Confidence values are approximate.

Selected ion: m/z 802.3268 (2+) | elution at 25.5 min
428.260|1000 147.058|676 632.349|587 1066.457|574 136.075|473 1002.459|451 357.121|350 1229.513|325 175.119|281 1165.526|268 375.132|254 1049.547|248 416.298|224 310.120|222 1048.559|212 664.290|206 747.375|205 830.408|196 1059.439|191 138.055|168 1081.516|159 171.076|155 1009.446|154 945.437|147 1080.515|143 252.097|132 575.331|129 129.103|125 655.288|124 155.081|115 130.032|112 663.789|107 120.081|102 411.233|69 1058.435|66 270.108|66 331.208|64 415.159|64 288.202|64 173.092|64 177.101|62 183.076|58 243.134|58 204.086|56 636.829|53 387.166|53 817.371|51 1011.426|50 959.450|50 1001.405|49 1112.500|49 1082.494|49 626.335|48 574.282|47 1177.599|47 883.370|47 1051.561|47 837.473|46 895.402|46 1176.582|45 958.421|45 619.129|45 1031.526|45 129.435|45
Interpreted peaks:
175.12,y1+
331.21,y3+
428.26,y4+
575.33,y5+
632.35,y6+
747.38,y7+
1009.45,y9+
1066.46,y10+
1229.51,y11+
375.13,b3+
411.23,y4-NH3+
830.41,y8-CH4SO+
945.44,y9-CH4SO+
1002.46,y10-CH4SO+
1165.53,y11-CH4SO+
183.08,b2-H2O+
357.12,b3-H2O+
173.09,a2+
155.08,int PG
120.08,Imm-F
136.08,Imm-Y
Call: EAC[Propionamide]YGDM[Oxidation]DGFPGVR
Confidence: firm
Bonds covered: 9 of 13 | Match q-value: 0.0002 | Organism: Homo sapiens | Observed mass: 1602.639 Da | Residues the ladder does not order: E1-C3, D6-M7, G12-V13

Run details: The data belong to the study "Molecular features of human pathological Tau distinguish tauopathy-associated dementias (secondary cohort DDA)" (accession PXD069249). The sample material stems from Homo sapiens. Recorded for this sample: material: brain tissue, Brodmann area 39; extract: sarkosyl-insoluble fraction; clinical group: progressive supranuclear palsy. The digestion used trypsin. Acquisition details: instrument Q Exactive HF, fragmentation HCD.